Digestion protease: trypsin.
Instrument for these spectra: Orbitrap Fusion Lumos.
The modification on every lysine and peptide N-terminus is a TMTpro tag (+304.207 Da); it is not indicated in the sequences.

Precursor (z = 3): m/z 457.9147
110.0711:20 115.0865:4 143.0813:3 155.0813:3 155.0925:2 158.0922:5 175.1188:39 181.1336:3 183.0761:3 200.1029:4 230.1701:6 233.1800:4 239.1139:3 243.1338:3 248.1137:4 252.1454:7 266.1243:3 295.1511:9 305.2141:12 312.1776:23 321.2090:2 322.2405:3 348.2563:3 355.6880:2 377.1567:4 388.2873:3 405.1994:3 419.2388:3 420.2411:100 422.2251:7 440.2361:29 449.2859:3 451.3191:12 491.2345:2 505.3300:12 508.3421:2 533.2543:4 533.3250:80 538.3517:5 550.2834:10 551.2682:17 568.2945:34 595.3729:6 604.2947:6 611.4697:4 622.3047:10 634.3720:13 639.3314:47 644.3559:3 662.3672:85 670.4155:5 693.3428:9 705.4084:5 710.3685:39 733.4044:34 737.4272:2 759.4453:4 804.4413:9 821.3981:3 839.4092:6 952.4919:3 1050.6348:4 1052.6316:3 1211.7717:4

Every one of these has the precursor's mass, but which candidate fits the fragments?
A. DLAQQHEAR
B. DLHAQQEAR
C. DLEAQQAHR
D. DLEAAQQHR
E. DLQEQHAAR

Select D (DLEAAQQHR). How many b and y ions match? 5 for A, 5 for B, 11 for C, 14 for D and 5 for E.

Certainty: very strong, 99%
Peaks accounted for: imm(H) at 110.0711 | int AA-CO at 115.0865 | int AA at 143.0813 | y1-NH3 at 158.0922 | y1 at 175.1188 | int AQ at 200.1029 | int LE at 243.1338 | int QH at 266.1243 | y2-NH3 at 295.1511 | cleaved tag at 305.2141 | y2 at 312.1776 | y6(2+) at 355.6880 | b1 at 420.2411 | y3-H2O at 422.2251 | y3 at 440.2361 | a2 at 505.3300 | b2 at 533.3250 | y4-H2O at 550.2834 | y4-NH3 at 551.2682 | y4 at 568.2945 | y5-NH3 at 622.3047 | a3 at 634.3720 | y5 at 639.3314 | b3-H2O at 644.3559 | b3 at 662.3672 | y6-NH3 at 693.3428 | a4 at 705.4084 | y6 at 710.3685 | b4 at 733.4044 | b5 at 804.4413 | y7-H2O at 821.3981 | y7 at 839.4092 | y8 at 952.4919